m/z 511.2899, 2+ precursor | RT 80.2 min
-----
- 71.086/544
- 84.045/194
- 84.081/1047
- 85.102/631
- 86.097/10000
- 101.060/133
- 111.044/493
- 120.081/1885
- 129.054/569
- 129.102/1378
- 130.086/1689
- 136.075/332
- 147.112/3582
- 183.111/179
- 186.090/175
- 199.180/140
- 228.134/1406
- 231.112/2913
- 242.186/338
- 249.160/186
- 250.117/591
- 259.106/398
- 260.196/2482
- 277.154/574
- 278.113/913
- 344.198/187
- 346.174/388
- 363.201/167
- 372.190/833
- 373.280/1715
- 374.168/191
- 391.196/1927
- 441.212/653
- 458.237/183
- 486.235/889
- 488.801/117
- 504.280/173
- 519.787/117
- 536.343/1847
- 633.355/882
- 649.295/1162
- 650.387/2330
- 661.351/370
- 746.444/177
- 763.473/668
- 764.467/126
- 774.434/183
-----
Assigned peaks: 147.112 (y1), 260.196 (y2), 373.280 (y3), 536.343 (y4), 650.387 (y5), 763.473 (y6), 259.106 (b2), 372.190 (b3), 486.235 (b4), 649.295 (b5), 129.102 (y1-H2O), 130.086 (y1-NH3), 242.186 (y2-H2O), 633.355 (y5-NH3), 746.444 (y6-NH3), 84.045 (a1), 231.112 (a2), 344.198 (a3), 458.237 (a4), 228.134 (int(LN)), 249.160 (int(YL-CO)), 250.117 (int(NY-CO)), 277.154 (int(YL)), 278.113 (int(NY)), 391.196 (int(LNY)), 504.280 (int(LNYL)), 84.081 (immonium K-NH3), 86.097 (immonium L/I), 120.081 (immonium F), 136.075 (immonium Y)
Match: [-17.0265]-QFLNYLLK
Conf.: 99%
Close rivals: none
PTMs: cyclisation to pyroglutamate on the N-terminus; Elemental formula: C51H76N10O12; Mass error: +0.8 ppm; Matched intensity: 89%; Bond coverage: 6 of 7; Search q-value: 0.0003; Taxon: Saccharomyces cerevisiae; Order not shown by the fragments: Q1-F2

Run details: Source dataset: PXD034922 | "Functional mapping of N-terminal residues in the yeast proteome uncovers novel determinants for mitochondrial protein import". The sample under study is from Saccharomyces cerevisiae. IgG affinity purification of protein A-tagged NAT subunits with ribosomes; overnight trypsin digestion; nanoLC C18 50 cm column, 98 min gradient; Q Exactive Plus, positive mode, Top20 data-dependent HCD. The sample: strain: BY4741; material: cells; genotype: MAK3-protein A tagged; treatment: bait Mak3p (NatC); extract: IgG affinity purification of translating ribosomes (sel-TRAP). The protease here was trypsin. Fragmentation = HCD.